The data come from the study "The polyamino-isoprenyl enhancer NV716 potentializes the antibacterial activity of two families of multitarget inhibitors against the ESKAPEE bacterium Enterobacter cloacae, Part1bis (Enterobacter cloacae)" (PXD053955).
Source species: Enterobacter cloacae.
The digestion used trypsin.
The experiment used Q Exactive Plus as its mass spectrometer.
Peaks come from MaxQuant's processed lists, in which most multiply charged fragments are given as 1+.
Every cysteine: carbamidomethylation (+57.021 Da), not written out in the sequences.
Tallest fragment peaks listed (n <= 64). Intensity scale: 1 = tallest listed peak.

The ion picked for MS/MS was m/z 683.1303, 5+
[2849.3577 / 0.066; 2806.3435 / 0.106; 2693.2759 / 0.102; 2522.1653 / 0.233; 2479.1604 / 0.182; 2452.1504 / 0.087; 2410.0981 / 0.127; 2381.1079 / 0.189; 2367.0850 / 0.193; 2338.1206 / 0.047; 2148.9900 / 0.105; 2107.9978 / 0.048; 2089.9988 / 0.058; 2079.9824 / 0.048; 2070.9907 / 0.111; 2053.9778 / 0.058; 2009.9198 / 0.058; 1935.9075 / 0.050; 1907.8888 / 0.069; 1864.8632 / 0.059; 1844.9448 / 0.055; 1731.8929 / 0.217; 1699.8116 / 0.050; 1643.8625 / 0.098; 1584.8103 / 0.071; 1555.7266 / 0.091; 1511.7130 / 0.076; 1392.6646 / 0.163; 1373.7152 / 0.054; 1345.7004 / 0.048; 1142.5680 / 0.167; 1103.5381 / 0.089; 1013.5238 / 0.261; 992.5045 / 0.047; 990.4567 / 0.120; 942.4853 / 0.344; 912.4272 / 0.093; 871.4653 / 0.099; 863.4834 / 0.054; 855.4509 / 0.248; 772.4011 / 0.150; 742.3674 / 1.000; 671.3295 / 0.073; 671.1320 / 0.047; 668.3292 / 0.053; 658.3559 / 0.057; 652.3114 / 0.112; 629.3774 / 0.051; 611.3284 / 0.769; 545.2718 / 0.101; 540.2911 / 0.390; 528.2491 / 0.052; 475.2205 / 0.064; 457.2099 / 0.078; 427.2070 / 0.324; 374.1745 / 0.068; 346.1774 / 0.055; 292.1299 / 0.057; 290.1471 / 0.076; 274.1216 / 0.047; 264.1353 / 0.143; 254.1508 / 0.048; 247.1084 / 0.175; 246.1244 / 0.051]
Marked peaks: no assignments
Top candidate: unknown